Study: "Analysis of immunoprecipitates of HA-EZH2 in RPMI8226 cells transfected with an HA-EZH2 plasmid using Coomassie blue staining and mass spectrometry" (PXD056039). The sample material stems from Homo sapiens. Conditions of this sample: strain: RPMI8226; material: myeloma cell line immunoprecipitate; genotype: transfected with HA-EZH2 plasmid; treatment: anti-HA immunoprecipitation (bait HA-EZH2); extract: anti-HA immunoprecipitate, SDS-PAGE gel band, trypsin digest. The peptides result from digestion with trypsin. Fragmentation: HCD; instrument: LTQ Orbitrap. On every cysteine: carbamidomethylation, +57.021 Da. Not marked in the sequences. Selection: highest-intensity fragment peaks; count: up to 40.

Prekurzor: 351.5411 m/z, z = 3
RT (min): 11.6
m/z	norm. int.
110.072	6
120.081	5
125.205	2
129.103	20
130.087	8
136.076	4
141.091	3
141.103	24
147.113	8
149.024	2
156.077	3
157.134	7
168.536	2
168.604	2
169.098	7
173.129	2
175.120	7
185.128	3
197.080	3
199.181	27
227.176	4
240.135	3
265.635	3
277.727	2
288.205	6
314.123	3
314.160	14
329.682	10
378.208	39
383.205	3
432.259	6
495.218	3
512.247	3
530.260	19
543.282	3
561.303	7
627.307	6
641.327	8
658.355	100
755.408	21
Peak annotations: 175.120 = y1+ | 658.355 = y6+ | 329.682 = y6++ | 755.408 = y7+ | 378.208 = y7++ | 185.128 = b2+ | 641.327 = y6-NH3+ | 157.134 = a2+ | 199.181 = int(LL-CO) | 227.176 = int(LL)
First choice: ALLPLPDGTR [65%]; alternatively ALLPPLDGTR [20%]; alternatively other [15%]
The order of two neighbouring residues is in doubt.